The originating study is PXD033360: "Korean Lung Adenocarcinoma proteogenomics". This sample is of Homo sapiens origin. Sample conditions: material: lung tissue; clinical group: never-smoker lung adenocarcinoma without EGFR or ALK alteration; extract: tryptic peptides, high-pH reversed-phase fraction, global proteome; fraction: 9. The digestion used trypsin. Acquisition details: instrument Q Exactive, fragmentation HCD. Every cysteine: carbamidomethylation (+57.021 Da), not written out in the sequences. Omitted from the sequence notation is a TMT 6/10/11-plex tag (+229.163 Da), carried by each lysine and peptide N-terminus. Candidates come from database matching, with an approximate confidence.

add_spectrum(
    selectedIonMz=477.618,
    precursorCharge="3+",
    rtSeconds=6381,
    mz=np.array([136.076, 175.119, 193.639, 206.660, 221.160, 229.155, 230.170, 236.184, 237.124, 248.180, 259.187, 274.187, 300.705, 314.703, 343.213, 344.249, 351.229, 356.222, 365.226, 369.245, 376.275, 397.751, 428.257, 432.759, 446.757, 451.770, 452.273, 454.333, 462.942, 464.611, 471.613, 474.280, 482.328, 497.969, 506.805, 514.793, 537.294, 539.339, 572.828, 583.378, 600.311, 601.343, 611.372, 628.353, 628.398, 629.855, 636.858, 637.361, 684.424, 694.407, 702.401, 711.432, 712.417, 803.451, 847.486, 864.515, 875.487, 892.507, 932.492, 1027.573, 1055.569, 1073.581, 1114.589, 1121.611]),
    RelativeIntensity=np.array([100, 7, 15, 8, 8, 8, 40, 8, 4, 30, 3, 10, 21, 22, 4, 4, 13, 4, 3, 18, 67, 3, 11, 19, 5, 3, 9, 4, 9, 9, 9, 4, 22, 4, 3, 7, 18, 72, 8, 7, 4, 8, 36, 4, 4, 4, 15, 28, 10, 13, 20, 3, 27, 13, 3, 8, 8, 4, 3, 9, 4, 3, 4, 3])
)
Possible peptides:
1) RLETYYK (almost certain)
Molecular formula: C61[13C]8H109N13[15N]2O17; Theoretical neutral mass: 1429.8335 Da; From protein: Adenylate kinase isoenzyme 1 (AK1, P00568); Organism: Homo sapiens; Neutral mass: 1429.832 Da; Residues whose order the peaks leave open: none
Peak identities: 136.076 (Y immonium), 193.639 (b1(2+)), 230.170 (intact tag), 314.703 (b3(2+)), 356.222 (b4-H2O(2+)), 365.226 (b4(2+)), 376.275 (y1), 446.757 (b5(2+)), 471.613 (parent-H2O(3+)), 482.328 (b2-NH3), 539.339 (y2), 611.372 (b3-NH3), 628.398 (b3), 702.401 (y3), 711.432 (b4-H2O), 712.417 (b4-NH3), 803.451 (y4), 864.515 (a5), 875.487 (b5-NH3), 892.507 (b5), 932.492 (y5), 1027.573 (y6-H2O), 1055.569 (b6)